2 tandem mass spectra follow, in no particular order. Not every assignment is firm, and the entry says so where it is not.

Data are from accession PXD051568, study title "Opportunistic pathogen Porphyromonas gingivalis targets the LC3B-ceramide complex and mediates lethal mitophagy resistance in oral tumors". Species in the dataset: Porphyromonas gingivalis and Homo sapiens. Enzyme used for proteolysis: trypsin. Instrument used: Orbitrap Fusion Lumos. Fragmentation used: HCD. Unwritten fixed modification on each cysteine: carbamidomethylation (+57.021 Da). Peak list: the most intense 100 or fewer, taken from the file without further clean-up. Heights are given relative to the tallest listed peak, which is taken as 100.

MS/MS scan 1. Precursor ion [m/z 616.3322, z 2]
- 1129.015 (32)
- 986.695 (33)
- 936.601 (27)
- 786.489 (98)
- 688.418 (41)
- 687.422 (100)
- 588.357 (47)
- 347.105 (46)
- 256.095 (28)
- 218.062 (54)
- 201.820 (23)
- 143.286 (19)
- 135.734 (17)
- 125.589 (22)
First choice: GCEVVVSGK[Formyl]LR, weak; or GCEVVVS[Formyl]GKLR, weak
Matched peaks, taking the likeliest candidate: [(218.062, "b2"), (347.105, "b3"), (588.357, "y5"), (687.422, "y6"), (786.489, "y7")]

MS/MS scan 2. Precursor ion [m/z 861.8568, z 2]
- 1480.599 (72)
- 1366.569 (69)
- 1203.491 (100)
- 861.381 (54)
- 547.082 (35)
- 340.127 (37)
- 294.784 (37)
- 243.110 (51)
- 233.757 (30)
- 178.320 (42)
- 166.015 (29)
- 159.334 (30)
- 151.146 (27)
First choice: not identified